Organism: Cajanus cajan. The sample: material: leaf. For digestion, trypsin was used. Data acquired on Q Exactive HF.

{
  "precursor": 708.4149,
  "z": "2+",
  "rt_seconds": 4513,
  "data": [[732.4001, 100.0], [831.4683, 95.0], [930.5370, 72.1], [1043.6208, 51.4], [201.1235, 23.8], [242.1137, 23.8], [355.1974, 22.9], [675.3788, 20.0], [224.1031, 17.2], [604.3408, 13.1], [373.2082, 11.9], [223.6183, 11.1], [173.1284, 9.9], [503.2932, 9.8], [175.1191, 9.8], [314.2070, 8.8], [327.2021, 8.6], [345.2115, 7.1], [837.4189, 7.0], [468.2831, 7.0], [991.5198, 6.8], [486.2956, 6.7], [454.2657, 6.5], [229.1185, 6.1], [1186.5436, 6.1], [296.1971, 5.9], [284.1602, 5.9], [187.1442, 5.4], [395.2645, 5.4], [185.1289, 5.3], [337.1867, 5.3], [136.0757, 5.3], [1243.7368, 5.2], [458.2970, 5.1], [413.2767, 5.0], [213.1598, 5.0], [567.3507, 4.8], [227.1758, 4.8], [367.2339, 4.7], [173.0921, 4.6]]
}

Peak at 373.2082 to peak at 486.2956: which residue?
Gap of 113.0874 observed, consistent with residue mass 113.0841 for leucine or isoleucine (L/I).

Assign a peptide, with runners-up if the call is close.
ATSILVVGATGTLGR
Certainty: 0.99

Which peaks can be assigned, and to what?
173.0921 (b2), 173.1284 (int(SI-CO)), 175.1191 (y1), 201.1235 (int(SI)), 213.1598 (int(LV)), 227.1758 (int(IL)), 242.1137 (b3-H2O), 296.1971 (int(SIL-H2O)), 314.2070 (int(SIL)), 327.2021 (int(VVGA)), 345.2115 (a4), 355.1974 (b4-H2O), 373.2082 (b4), 413.2767 (int(SILV)), 458.2970 (a5), 468.2831 (b5-H2O), 486.2956 (b5), 503.2932 (y5), 567.3507 (b6-H2O), 604.3408 (y6), 675.3788 (y7), 732.4001 (y8), 831.4683 (y9), 930.5370 (y10), 1043.6208 (y11), 1243.7368 (y13)

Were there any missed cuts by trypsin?
None.

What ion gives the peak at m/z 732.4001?
For m/z 732.4001, the assignment is y8: the last 8 residues (GATGTLGR), charge 1+.

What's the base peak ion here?
You are looking at y8 at m/z 732.4001, which corresponds to the last 8 residues (GATGTLGR), charge 1+.